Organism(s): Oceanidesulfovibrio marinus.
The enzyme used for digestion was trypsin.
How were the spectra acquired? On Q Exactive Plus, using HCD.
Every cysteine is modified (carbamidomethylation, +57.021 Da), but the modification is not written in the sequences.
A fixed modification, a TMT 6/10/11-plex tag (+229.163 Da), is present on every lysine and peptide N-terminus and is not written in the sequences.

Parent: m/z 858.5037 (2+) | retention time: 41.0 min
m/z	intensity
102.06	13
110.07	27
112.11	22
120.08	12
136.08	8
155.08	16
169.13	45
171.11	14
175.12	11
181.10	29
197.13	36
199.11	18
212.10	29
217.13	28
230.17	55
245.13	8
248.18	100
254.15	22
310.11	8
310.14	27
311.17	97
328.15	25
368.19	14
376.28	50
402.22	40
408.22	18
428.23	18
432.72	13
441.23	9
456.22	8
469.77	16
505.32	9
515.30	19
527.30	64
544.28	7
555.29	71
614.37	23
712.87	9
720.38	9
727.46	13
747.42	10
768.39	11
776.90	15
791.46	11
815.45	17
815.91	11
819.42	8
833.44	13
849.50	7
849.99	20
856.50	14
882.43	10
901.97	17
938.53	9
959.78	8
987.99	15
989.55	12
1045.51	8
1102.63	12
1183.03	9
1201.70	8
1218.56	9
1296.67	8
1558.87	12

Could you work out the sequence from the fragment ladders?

The neutral mass of the precursor (m/z 858.5037, 2+) is 1714.993 Da.

The y ladder begins at 19.018 (water plus a proton) and is read from the C-terminus:
y1 376.28: +357.26 = K(+229.16)
y2 505.32: +129.04 = E
y4 747.42: +242.10 = a gap (could be N + Q, in either order)
y6 989.55: +242.13 = a gap (could be E + L/I, in either order)
y7 1102.63: +113.08 = L/I
y8 1201.70: +99.07 = V
How far from the last y ion to MH+? 514.30 = a gap (could be E + R, or V + W, after taking off the terminal +229.16, in either order)

b ladder (N-terminus first), start = proton (1.007):
b2 402.22: +401.21 = a gap (could be D + G, after taking off the terminal +229.16, in either order)
b3 515.30: +113.08 = L/I
b4 614.37: +99.07 = V
b5 727.46: +113.09 = L/I
b6 856.50: +129.04 = E

The complement of y 747.42 lies 113.09 from b 856.50: L/I

Partial sequence: <401.21>LVLEL<242.10>EK. Each L may be isoleucine.

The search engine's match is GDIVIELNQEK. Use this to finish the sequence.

(tmt)-GD weighs 401.211, for the gap of 401.21.
NQ weighs 242.102, for the gap of 242.10.
Whole peptide: calculated 1714.987 Da, measured 1714.993.

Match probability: 0.99
Matched peaks: 376.28 = y_1, 505.32 = y_2, 747.42 = y_4, 989.55 = y_6, 1102.63 = y_7, 1201.70 = y_8, 402.22 = b_2, 515.30 = b_3, 614.37 = b_4, 727.46 = b_5, 856.50 = b_6, 849.50 = precursor-H2O^2+, 849.99 = precursor-NH3^2+, 102.06 = immonium E, 230.17 = intact tag